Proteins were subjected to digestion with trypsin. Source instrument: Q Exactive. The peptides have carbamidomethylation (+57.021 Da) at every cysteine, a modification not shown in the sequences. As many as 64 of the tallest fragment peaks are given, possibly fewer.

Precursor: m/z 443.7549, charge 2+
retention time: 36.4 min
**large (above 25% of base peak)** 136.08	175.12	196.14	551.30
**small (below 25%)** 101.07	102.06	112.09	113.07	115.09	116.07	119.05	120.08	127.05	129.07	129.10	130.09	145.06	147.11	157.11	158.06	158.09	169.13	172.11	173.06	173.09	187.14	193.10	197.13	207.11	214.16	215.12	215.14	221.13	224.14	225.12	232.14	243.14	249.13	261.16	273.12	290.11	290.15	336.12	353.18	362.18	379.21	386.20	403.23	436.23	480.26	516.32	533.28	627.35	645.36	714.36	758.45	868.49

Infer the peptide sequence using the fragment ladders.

For precursor m/z 443.7549 and charge 2+: neutral mass 885.495 Da.

Take water plus a proton (19.018) as the start and read the y series from the C-terminus:
y1 175.12: +156.10 = R
y2 290.15: +115.03 = D
y3 403.23: +113.08 = L/I
y4 516.32: +113.09 = L/I
y5 645.36: +129.04 = E
y6 758.45: +113.09 = L/I
Step from the final y ion to the whole peptide (MH+): 128.05 = Q

The assignment is QIEIIDR, and calculation gives its mass as 885.492 Da. The ladders do not distinguish L from I.

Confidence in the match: firm, 99%
Peak assignments:
101.07 a1
102.06 E immonium
112.09 R-NH3 immonium
157.11 y1-H2O
158.09 y1-NH3
175.12 y1
214.16 a2
224.14 b2-H2O
225.12 b2-NH3
273.12 y2-NH3
290.15 y2
353.18 b3-H2O
386.20 y3-NH3
403.23 y3
516.32 y4
627.35 y5-H2O
645.36 y5
758.45 y6
Probably mixed in: DGYATFGR, charge 2, m/z 443.71; its peaks: b2 173.06, y2 232.14, b3 336.12, y3 379.21, y4 480.26, y5 551.30, y6 714.36